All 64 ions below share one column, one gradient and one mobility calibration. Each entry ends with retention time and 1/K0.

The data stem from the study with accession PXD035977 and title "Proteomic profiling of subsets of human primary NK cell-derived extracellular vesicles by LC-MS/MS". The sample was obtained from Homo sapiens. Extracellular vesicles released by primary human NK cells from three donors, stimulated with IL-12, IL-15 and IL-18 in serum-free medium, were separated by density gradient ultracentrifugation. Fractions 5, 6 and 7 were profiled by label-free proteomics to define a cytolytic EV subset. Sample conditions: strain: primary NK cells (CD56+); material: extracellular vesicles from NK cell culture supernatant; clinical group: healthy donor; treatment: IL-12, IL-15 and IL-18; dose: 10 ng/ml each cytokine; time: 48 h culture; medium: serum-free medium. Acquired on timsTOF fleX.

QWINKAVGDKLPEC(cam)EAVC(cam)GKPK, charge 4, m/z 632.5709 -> 1/K0 0.910, RT 18.9 min
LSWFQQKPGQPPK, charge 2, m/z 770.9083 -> 1/K0 1.070, RT 20.8 min
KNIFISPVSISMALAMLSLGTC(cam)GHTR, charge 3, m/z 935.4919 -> 1/K0 1.177, RT 57.8 min
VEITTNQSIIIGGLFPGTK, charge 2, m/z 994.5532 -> 1/K0 1.223, RT 46.8 min
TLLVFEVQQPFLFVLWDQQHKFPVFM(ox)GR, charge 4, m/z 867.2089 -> 1/K0 1.042, RT 59.7 min
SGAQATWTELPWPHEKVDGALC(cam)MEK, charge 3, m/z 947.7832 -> 1/K0 1.039, RT 35.5 min
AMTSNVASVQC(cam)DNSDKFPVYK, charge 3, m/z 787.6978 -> 1/K0 0.985, RT 22.4 min
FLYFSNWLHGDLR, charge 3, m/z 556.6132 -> 1/K0 0.873, RT 43.9 min
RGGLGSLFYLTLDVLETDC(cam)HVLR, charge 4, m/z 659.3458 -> 1/K0 0.934, RT 58.1 min
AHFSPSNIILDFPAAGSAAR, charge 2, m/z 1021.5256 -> 1/K0 1.200, RT 37.8 min
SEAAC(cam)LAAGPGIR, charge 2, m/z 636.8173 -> 1/K0 0.917, RT 17.3 min
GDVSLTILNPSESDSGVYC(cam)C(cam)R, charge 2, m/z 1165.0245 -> 1/K0 1.251, RT 35.4 min
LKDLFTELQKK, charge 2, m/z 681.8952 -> 1/K0 1.007, RT 19.8 min
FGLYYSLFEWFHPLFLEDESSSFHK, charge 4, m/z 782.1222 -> 1/K0 1.017, RT 61.7 min
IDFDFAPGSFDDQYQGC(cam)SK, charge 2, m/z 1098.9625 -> 1/K0 1.203, RT 40.3 min
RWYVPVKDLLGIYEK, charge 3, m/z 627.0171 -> 1/K0 0.926, RT 38.3 min
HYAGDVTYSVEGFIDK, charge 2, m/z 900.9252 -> 1/K0 1.115, RT 30.3 min
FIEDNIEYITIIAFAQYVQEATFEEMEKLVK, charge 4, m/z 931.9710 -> 1/K0 1.134, RT 66.3 min
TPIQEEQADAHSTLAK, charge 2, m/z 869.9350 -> 1/K0 1.153, RT 12.4 min
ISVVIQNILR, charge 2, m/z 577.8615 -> 1/K0 0.890, RT 36.1 min
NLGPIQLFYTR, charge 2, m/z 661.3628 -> 1/K0 0.954, RT 40.6 min
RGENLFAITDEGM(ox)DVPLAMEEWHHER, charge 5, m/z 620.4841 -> 1/K0 0.882, RT 36.9 min
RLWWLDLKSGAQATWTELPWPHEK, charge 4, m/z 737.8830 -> 1/K0 1.001, RT 48.0 min
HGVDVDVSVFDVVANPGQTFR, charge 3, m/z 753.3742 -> 1/K0 1.035, RT 44.6 min
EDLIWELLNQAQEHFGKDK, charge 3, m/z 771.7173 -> 1/K0 0.983, RT 54.4 min
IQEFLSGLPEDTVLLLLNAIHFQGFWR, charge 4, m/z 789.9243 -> 1/K0 1.007, RT 65.4 min
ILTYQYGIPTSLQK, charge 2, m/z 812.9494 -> 1/K0 1.088, RT 32.1 min
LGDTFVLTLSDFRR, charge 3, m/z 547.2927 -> 1/K0 0.855, RT 39.7 min
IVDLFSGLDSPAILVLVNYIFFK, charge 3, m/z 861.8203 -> 1/K0 1.133, RT 65.8 min
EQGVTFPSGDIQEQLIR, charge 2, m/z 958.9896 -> 1/K0 1.146, RT 36.3 min
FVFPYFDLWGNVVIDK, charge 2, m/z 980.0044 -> 1/K0 1.192, RT 61.4 min
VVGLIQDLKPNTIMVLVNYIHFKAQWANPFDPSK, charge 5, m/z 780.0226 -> 1/K0 1.012, RT 59.3 min
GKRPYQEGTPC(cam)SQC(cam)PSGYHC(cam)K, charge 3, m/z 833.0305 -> 1/K0 0.925, RT 8.0 min
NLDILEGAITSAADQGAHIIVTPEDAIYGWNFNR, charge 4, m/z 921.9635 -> 1/K0 1.141, RT 60.1 min
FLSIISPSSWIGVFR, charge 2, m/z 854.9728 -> 1/K0 1.093, RT 59.6 min
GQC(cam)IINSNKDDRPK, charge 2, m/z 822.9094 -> 1/K0 1.087, RT 7.9 min
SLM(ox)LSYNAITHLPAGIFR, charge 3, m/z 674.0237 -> 1/K0 0.968, RT 45.2 min
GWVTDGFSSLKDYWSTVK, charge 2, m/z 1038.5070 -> 1/K0 1.249, RT 46.6 min
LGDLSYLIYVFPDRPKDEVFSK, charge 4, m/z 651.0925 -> 1/K0 0.941, RT 47.4 min
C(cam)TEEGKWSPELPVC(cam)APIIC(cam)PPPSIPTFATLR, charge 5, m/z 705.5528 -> 1/K0 1.005, RT 53.9 min
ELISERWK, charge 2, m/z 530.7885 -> 1/K0 0.855, RT 62.0 min
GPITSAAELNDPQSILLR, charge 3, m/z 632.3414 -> 1/K0 0.891, RT 38.8 min
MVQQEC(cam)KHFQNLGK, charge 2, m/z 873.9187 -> 1/K0 1.117, RT 9.4 min
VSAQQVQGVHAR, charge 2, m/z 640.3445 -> 1/K0 0.990, RT 8.4 min
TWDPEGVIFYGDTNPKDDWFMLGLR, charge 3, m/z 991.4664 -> 1/K0 1.048, RT 57.3 min
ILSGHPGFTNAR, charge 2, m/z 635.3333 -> 1/K0 0.997, RT 11.3 min
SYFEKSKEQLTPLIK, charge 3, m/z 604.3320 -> 1/K0 0.896, RT 20.8 min
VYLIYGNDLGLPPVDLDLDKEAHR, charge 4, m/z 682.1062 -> 1/K0 0.941, RT 46.2 min
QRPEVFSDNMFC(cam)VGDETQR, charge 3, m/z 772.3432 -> 1/K0 0.919, RT 29.5 min
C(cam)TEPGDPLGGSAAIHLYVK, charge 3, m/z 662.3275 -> 1/K0 1.005, RT 30.1 min
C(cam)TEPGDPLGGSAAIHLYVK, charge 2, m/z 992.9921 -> 1/K0 1.202, RT 30.1 min
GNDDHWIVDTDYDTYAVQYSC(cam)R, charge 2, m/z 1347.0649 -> 1/K0 1.273, RT 34.6 min
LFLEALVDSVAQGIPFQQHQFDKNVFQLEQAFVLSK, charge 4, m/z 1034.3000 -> 1/K0 1.182, RT 64.1 min
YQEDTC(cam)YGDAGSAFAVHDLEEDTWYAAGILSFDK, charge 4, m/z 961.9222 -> 1/K0 1.152, RT 57.7 min
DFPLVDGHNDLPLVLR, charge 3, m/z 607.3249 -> 1/K0 0.898, RT 47.4 min
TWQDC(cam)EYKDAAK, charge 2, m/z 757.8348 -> 1/K0 1.052, RT 10.5 min
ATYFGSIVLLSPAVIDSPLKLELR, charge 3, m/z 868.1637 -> 1/K0 1.150, RT 58.1 min
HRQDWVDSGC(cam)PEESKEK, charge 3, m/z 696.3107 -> 1/K0 0.892, RT 8.3 min
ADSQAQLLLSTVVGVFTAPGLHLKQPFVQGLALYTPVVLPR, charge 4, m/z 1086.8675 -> 1/K0 1.175, RT 64.7 min
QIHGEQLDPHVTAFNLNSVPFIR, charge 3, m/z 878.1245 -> 1/K0 0.996, RT 40.4 min
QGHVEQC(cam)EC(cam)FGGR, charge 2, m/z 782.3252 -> 1/K0 1.002, RT 8.5 min
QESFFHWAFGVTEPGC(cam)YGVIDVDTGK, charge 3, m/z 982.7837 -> 1/K0 1.052, RT 51.4 min
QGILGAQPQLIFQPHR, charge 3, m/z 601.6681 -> 1/K0 0.908, RT 33.4 min
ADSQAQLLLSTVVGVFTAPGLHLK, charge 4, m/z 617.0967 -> 1/K0 0.894, RT 61.0 min